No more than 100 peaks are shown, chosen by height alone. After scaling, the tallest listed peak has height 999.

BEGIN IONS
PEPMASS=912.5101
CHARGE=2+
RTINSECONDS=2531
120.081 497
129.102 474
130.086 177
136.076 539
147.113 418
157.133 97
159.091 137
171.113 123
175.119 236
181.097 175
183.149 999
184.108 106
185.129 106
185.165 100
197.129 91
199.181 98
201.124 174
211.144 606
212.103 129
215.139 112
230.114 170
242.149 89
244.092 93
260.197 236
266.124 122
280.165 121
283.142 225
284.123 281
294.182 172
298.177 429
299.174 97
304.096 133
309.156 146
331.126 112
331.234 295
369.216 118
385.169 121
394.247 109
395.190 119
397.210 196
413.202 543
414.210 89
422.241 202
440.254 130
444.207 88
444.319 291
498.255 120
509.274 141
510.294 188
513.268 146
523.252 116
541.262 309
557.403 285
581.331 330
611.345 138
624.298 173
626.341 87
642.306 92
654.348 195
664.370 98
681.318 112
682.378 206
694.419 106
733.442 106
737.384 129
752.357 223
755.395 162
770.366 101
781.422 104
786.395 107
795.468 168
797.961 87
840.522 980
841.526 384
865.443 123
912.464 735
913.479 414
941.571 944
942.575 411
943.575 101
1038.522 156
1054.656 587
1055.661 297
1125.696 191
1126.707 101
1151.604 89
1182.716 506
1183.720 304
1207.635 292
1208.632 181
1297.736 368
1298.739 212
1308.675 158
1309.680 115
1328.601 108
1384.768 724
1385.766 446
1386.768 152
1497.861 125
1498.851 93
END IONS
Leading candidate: AGTPLSDGAITPADILAIK
Confidence: near certain
Mods: none
Monoisotopic mass: 1823.0040 Da
Precursor error: +0.9 ppm
Intensity explained: 58%
Backbone bonds with an ion: 14 of 18
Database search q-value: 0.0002
Neutral mass: 1823.006 Da
Residues whose order the peaks leave open: A1-T3, P12-D14
Peak identities:
| m/z | ion |
|---|---|
| 129.102 | y1-H2O |
| 130.086 | y1-NH3 |
| 147.113 | y1 |
| 212.103 | b3-H2O |
| 230.114 | b3 |
| 242.149 | int GAI |
| 244.092 | int DGA |
| 260.197 | y2 |
| 280.165 | int PLS-H2O |
| 284.123 | int PAD |
| 298.177 | int PLS |
| 309.156 | b4-H2O |
| 331.126 | int SDGA |
| 331.234 | y3 |
| 369.216 | int GTPL |
| 397.210 | int PADI |
| 413.202 | int PLSD |
| 422.241 | b5-H2O |
| 440.254 | b5 |
| 444.319 | y4 |
| 509.274 | b6-H2O |
| 510.294 | int PADIL |
| 541.262 | int PLSDGA |
| 557.403 | y5 |
| 581.331 | int PADILA |
| 624.298 | b7-H2O |
| 642.306 | b7 |
| 681.318 | b8-H2O |
| 752.357 | b9-H2O |
| 770.366 | b9 |
| 797.961 | y16 2+ |
| 840.522 | y8 |
| 841.526 | y8 M+1 |
| 865.443 | b10-H2O |
| 941.571 | y9 |
| 942.575 | y9 M+1 |
| 943.575 | y9 M+2 |
| 1054.656 | y10 |
| 1055.661 | y10 M+1 |
| 1125.696 | y11 |
| 1126.707 | y11 M+1 |
| 1182.716 | y12 |
| 1183.720 | y12 M+1 |
| 1297.736 | y13 |
| 1298.739 | y13 M+1 |
| 1384.768 | y14 |
| 1385.766 | y14 M+1 |
| 1386.768 | y14 M+2 |
| 1497.861 | y15 |

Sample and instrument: The protease here was trypsin. Spectra were acquired by HCD fragmentation; the instrument was Q Exactive HF.